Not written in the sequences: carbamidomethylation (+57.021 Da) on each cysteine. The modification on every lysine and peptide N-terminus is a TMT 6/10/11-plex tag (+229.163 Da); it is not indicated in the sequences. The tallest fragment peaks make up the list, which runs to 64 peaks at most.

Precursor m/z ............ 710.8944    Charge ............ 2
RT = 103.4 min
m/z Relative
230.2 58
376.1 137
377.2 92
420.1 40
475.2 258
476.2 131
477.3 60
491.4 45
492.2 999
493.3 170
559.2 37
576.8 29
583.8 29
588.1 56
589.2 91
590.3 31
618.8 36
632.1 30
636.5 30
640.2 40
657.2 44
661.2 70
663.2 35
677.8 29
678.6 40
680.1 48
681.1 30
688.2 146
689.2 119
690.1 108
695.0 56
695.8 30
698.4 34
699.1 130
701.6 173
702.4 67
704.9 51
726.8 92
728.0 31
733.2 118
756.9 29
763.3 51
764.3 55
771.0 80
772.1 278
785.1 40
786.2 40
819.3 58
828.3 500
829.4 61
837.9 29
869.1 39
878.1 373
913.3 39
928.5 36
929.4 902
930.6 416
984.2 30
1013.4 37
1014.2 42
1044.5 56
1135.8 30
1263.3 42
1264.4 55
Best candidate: FDPVPAQYVR
Estimated probability: 95%
Mods: only the fixed ones
Molecular formula: C64[13C]4H102N15[15N]O17
Theoretical neutral mass: 1419.7713 Da
Intensity explained: 47%
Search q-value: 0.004
Source protein: Neuropilin-2 (Nrp2, O35375)
Residues: 563-572
Stretches of unproven order: P5-R10
Ions assigned: 420.1: y3-NH3 | 475.2: b2-NH3 | 492.2: b2 | 493.3: b2 13C | 589.2: b3 | 590.3: b3 13C | 688.2: b4 | 701.6: precursor-H2O 2+ | 733.2: y6 | 929.4: y8 | 930.6: y8 13C | 1044.5: y9

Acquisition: The study covers Homo sapiens and Mus musculus. The sample: material: hippocampus; tmt channels: Ubqln2 knockout and wild type littermates mixed; method: TMT10-plex SPS-MS3, Orbitrap Fusion; fraction: 7. Proteolytic enzyme: trypsin. Fragmentation technique: CID. Fragments were measured at unit resolution, so match them within 0.5 m/z.